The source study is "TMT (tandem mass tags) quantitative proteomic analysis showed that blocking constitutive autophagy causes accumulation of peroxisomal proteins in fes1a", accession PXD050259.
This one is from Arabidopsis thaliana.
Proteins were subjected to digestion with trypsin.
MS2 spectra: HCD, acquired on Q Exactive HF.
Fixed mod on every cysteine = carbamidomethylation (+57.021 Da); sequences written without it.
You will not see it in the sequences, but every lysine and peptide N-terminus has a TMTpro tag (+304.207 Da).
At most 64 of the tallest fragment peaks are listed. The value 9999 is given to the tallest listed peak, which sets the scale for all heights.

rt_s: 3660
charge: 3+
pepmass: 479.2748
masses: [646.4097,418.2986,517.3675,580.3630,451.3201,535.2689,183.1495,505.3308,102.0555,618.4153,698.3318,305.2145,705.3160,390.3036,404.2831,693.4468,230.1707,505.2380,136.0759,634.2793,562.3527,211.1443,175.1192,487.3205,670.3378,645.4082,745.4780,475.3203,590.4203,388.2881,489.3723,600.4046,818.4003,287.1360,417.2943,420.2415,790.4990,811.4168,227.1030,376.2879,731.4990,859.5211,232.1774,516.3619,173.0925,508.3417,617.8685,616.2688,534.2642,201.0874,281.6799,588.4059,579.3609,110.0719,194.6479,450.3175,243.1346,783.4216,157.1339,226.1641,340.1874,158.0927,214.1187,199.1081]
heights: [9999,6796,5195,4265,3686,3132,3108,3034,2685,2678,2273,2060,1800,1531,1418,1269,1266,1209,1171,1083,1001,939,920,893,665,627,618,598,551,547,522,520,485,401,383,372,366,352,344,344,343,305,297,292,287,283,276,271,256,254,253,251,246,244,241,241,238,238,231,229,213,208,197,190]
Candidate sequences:
* LSILAESNER	0.99
Modifications: only the fixed ones
Molecular formula: C55[13C]7H107N15[15N]2O21
Theoretical neutral mass: 1434.8003 Da
Precursor mass error: +1.6 ppm
Explained intensity: 36%
Cleavages seen: 7 of 9
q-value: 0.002
Order not shown by the fragments: S7-E9
Annotated peaks: {"418.30": "b1", "505.33": "b2", "102.06": "immonium E", "618.42": "b3", "305.21": "intact tag", "705.32": "y6", "390.30": "a1", "505.24": "y4", "634.28": "y5", "175.12": "y1", "487.32": "b2-H2O", "590.42": "a3", "600.40": "b3-H2O", "818.40": "y7", "287.14": "y2-NH3", "731.50": "b4", "616.27": "y5-H2O", "158.09": "y1-NH3"}